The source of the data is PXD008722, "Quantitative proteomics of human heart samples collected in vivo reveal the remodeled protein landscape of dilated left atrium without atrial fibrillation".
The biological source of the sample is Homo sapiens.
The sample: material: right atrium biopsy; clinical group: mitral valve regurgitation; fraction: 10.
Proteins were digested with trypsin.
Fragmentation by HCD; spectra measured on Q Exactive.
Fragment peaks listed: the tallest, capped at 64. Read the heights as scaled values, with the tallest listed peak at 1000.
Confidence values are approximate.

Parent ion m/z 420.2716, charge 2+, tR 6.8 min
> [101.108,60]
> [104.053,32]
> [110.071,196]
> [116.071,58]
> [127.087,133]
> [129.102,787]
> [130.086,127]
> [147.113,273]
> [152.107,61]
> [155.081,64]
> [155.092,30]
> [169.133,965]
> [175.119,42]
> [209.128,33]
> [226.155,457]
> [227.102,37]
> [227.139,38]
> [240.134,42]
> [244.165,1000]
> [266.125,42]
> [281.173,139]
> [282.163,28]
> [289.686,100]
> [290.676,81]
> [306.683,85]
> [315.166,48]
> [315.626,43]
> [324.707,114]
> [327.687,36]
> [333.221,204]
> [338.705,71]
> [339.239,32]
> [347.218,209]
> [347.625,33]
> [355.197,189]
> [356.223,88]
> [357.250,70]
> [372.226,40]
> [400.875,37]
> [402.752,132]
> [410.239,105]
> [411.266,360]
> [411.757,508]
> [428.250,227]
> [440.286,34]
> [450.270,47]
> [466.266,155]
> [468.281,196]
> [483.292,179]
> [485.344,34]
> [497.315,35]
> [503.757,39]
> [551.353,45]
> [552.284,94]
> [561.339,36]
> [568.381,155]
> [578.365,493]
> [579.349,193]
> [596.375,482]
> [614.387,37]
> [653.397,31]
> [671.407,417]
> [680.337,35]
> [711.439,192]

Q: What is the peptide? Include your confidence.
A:
1. EKPKLPK | very likely, 90%

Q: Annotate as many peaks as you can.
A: 101.11 (imm. K); 129.10 (y1-18); 130.09 (y1-17); 147.11 (y1); 226.16 (y2-18); 227.14 (y2-17); 240.13 (b2-18); 244.17 (y2); 289.69 (b5-18(2+)); 338.71 (b6-17(2+)); 339.24 (y3-18); 347.22 (b6(2+)); 355.20 (b3); 357.25 (y3); 411.27 (precursor-18(2+)); 411.76 (precursor-17(2+)); 466.27 (b4-17); 483.29 (b4); 485.34 (y4); 568.38 (a5); 578.37 (b5-18); 579.35 (b5-17); 596.38 (b5)

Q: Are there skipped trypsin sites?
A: The missed-cleavage count is 1, with no cut after K4.

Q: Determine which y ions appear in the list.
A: y1, y2, y3 and y4.

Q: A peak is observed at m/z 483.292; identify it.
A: That peak, m/z 483.292, is b4: the first 4 residues (EKPK), charge 1+.

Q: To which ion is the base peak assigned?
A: The peak at m/z 244.165 is y2: the last 2 residues (PK), charge 1+.